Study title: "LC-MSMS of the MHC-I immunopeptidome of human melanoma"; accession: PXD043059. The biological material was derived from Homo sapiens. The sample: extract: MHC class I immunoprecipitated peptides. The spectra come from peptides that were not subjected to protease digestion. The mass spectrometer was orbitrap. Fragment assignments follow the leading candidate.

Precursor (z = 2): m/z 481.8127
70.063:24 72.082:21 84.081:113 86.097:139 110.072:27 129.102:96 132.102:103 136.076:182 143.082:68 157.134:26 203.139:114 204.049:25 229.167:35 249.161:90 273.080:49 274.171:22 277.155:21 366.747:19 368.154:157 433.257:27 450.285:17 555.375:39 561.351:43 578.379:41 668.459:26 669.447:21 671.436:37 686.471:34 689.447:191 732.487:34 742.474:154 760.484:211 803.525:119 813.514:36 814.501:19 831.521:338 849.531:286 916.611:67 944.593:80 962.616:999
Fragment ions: 132.10 (y1+ +L), 203.14 (y2+ +A), 686.47 (y6+), 277.16 (b2+ +YL), 433.26 (b3+ +R), 561.35 (b4+ +K), 689.45 (b5+ +K), 760.48 (b6+ +A), 831.52 (b7+ +A), 669.45 (y6-NH3+), 671.44 (b5-H2O+), 742.47 (b6-H2O+), 813.51 (b7-H2O+), 814.50 (b7-NH3+), 249.16 (a2+), 732.49 (a6+), 803.53 (a7+), 962.62 (parent+), 143.08 (int(AA)), 84.08 (imm K-NH3), 86.10 (imm L/I), 136.08 (imm Y)
Peptide: YLRKKAAL, 0.99
Calculated mass: 961.6073 Da
Error: +3.7 ppm
Organism: Homo sapiens
Observed mass: 961.611 Da